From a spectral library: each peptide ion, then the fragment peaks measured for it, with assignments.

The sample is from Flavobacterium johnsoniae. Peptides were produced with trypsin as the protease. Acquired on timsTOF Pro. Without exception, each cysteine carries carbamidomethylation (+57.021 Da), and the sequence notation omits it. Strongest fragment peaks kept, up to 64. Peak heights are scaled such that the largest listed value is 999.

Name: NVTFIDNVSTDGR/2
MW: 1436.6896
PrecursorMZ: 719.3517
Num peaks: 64
202.082 47
232.142 57 y2+
238.084 51
247.143 45
253.131 42
297.153 202 b3-H2O+
298.143 56 b3-NH3+
315.162 42 b3+
315.173 52
321.155 64
330.139 47 y3-NH3+
347.169 42 y3+
418.231 50
444.224 263 b4-H2O+
445.220 150
448.219 100 y4+
450.230 100
462.238 77 b4+
464.138 57
476.269 46
477.243 86
478.234 52
489.243 54
490.235 58
503.264 47
527.223 46
535.244 427 y5+
541.156 48
547.319 115
554.767 52
557.317 42 b5-H2O+
558.295 62 b5-NH3+
575.317 190 b5+
604.787 50
612.797 87 y11++
613.303 115 y11++ isotope
634.313 61 y6+
635.324 72
658.811 45
688.350 50
688.836 43
690.339 72 b6+
693.815 85
699.751 69
702.829 47
710.380 56
712.346 94
717.382 51
730.321 50
748.364 126 y7+
759.370 43
777.379 48
802.440 73
803.444 201
822.443 42
863.380 999 y8+
870.412 57
892.387 57
903.452 98 b8+
945.545 52
976.472 524 y9+
1123.540 240 y10+
1224.580 250 y11+
1419.693 241
Probability: 0.99

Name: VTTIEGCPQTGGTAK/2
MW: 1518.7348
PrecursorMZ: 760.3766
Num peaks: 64
266.150 90
284.161 51 b3-H2O+
298.176 148
303.162 118
327.168 100 internal-PQT
385.171 73
386.150 81 internal-CPQ
387.262 165 a4+
397.247 83 b4-H2O+
398.237 220
413.201 90
415.257 176 b4+
429.202 137
433.237 92 y5+
445.230 88 internal-TTIE
446.227 101
464.261 96
483.265 53
516.307 105 a5+
526.285 199 b5-H2O+
534.282 131 y6+
534.304 56
535.762 53
537.288 124
542.265 49
544.299 85 b5+
545.326 139
564.224 90
583.314 118 b6-H2O+
601.315 66 b6+
609.794 199 y12++
613.244 81
619.333 68
629.268 101
630.257 79
644.340 109 y7-H2O+
648.257 101
651.313 115 y13-H2O++
651.810 135 y13-NH3++
652.801 120
660.319 146 y13++
670.343 98
692.831 111
697.332 109
701.834 53 y14-H2O++
711.334 92
741.321 86
742.365 105 y8-NH3+
751.371 120 parent-H2O++
767.389 68
792.338 73
919.437 359 y9+
950.445 70
964.316 66
976.456 503 y10+
977.445 68
979.460 137
1087.493 64 b10+
1088.527 68
1090.989 49
1105.500 999 y11+
1126.537 64 b11-H2O+
1183.551 86 b12-H2O+
1320.624 176
Probability: 0.95